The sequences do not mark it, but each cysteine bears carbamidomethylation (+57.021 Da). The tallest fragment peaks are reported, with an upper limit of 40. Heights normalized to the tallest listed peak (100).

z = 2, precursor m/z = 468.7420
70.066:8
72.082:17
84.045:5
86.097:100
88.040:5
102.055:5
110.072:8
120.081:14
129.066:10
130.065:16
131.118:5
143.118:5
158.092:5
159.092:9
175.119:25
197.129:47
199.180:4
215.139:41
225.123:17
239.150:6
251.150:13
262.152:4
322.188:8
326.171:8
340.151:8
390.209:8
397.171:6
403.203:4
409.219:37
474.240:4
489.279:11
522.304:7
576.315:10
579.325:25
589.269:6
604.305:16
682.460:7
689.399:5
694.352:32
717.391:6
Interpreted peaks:
m/z 175.119: y1 +R
m/z 322.188: y2 +F
m/z 409.219: y3 +S
m/z 522.304: y4 +L
m/z 579.325: y5 +G
m/z 694.352: y6 +D
m/z 158.092: y1-NH3
m/z 225.123: b2-H2O
m/z 340.151: b3-H2O
m/z 397.171: b4-H2O
m/z 102.055: a1
m/z 215.139: a2
m/z 84.045: imm. E-H2O
m/z 86.097: imm. L/I
m/z 88.040: imm. D
m/z 120.081: imm. F
Candidate sequences:
  EIDGLSFR, probability 0.99
Modifications: none
Formula: C41H65N11O14
Calculated mass: 935.4712 Da
Mass error: -1.9 ppm
Share of listed intensity explained: 59%
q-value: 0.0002
From protein: DNA primase (dnaG, Q0RP59)
Residues: 151-158
Order not shown by the fragments: E1-I2
Another precursor seems to contribute: LHPDLILDVQSR, charge 3, m/z 469.26; its peaks: b2 251.150, y2 262.152, y3 390.209, y4 489.279, b5 576.315, y5 604.305, b6 689.399, y6 717.391

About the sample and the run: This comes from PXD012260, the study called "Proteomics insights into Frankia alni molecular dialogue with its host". The sample analysed here came from Frankia alni ACN14a. Experimental condition: strain: ACN14a. The digestion used trypsin. For these measurements the instrument was Q Exactive.